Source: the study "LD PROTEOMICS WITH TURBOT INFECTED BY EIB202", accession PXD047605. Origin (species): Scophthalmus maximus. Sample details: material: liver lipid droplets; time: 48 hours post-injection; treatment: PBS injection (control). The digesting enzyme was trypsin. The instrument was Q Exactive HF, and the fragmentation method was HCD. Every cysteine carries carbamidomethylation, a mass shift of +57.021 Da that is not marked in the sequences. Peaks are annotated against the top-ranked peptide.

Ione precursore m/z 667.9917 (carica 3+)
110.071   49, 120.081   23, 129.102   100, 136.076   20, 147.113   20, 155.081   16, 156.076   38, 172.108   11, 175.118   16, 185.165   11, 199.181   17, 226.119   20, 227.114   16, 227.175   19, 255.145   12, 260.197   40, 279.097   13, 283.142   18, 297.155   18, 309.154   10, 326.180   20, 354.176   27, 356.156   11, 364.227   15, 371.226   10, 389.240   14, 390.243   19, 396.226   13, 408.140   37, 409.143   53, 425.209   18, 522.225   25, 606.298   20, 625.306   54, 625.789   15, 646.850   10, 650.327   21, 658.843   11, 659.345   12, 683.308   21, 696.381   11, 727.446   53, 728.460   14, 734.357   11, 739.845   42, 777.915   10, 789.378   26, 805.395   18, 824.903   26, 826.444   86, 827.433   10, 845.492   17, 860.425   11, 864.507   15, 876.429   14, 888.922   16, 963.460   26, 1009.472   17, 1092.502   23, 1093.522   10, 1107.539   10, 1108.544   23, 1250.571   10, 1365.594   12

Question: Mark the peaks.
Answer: 110.071 (imm H), 156.076 (y1), 226.119 (b3), 227.114 (y2), 255.145 (a4), 283.142 (b4), 297.155 (int PGAA), 326.180 (a5), 354.176 (b5), 356.156 (y3), 396.226 (int PGAAV), 425.209 (b6), 606.298 (y5), 625.306 (y19^3+), 625.789 (y12^2+), 683.308 (y13^2+), 734.357 (y6), 739.845 (y14^2+), 789.378 (y15^2+), 805.395 (y7), 824.903 (y16^2+), 860.425 (y17^2+), 876.429 (y8), 888.922 (y18^2+), 963.460 (y9), 1092.502 (y10), 1250.571 (y12), 1365.594 (y13)

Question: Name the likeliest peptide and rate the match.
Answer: AGPGAAVLDSAESAAQHIEAH
Reliability: 99%